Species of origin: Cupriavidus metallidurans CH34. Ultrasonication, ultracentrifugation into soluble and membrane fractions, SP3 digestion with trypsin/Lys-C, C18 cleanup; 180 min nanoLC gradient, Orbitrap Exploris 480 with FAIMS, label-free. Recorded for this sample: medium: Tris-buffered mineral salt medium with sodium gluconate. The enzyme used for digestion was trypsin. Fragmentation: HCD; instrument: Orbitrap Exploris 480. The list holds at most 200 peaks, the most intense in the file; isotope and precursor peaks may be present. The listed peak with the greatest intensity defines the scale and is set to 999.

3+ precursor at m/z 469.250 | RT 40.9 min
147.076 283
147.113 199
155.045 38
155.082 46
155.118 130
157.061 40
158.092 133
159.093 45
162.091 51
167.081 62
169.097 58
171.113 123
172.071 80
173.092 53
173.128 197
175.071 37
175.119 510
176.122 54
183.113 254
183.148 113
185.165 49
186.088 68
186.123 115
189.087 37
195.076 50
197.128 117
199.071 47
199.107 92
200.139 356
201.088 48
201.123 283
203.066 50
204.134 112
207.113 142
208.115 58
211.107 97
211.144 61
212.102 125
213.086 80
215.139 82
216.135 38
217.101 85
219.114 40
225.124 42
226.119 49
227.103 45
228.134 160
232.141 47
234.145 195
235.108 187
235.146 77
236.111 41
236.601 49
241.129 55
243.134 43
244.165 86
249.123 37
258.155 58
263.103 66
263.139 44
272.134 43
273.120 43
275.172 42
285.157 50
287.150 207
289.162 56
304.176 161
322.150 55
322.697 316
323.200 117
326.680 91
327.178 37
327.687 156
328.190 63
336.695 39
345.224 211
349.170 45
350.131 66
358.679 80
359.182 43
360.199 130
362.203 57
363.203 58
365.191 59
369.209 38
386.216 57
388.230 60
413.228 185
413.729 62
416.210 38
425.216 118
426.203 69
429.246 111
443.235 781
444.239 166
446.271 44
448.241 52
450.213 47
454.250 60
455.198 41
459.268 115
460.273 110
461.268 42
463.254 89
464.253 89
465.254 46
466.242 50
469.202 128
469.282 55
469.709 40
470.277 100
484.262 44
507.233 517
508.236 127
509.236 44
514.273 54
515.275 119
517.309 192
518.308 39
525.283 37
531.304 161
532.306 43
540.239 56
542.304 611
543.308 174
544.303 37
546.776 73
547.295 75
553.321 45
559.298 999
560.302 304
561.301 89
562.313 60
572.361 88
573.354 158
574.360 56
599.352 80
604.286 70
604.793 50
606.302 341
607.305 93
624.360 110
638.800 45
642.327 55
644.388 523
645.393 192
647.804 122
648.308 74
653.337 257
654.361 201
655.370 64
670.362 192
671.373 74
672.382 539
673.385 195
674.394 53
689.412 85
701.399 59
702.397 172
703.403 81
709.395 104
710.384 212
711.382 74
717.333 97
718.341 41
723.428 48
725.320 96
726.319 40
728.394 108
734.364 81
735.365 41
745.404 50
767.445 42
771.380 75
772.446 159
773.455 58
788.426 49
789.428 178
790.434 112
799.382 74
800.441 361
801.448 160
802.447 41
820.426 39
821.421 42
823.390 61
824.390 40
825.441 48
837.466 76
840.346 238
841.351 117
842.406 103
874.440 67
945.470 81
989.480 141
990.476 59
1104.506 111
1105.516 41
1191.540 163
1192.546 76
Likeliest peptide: FRPTGIQVGQM[Oxidation]R
Confidence: almost certain, 99%
Other candidates: none close
Modifications: oxidation on M11 | Formula: C60H100N20O17S | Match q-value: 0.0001 | Protein match: Gamma-glutamyl phosphate reductase (proA, Q1LJ33) | Species: Cupriavidus metallidurans | Measured neutral mass: 1404.728 Da
Identified fragments: [(158.092, "y(1)-NH3"), (175.119, "y(1)"), (176.122, "y(1) M+1"), (258.155, "y(2)-CH4SO"), (285.157, "int. QVG"), (287.150, "b(2)-NH3"), (304.176, "b(2)"), (322.150, "y(2)"), (327.687, "b(6)-H2O^2"), (328.190, "b(6)-H2O^2 M+1"), (336.695, "b(6)^2"), (386.216, "y(3)-CH4SO"), (443.235, "y(4)-CH4SO"), (444.239, "y(4)-CH4SO M+1"), (450.213, "y(3)"), (484.262, "b(4)-H2O"), (507.233, "y(4)"), (508.236, "y(4) M+1"), (509.236, "y(4) M+2"), (531.304, "a(5)"), (532.306, "a(5) M+1"), (542.304, "y(5)-CH4SO"), (543.308, "y(5)-CH4SO M+1"), (559.298, "b(5)"), (560.302, "b(5) M+1"), (561.301, "b(5) M+2"), (606.302, "y(5)"), (607.305, "y(5) M+1"), (644.388, "a(6)"), (645.393, "a(6) M+1"), (670.362, "y(6)-CH4SO"), (672.382, "b(6)"), (673.385, "b(6) M+1"), (674.394, "b(6) M+2"), (717.333, "y(6)-NH3"), (718.341, "y(6)-NH3 M+1"), (734.364, "y(6)"), (735.365, "y(6) M+1"), (772.446, "a(7)"), (773.455, "a(7) M+1"), (800.441, "b(7)"), (801.448, "b(7) M+1"), (802.447, "b(7) M+2")]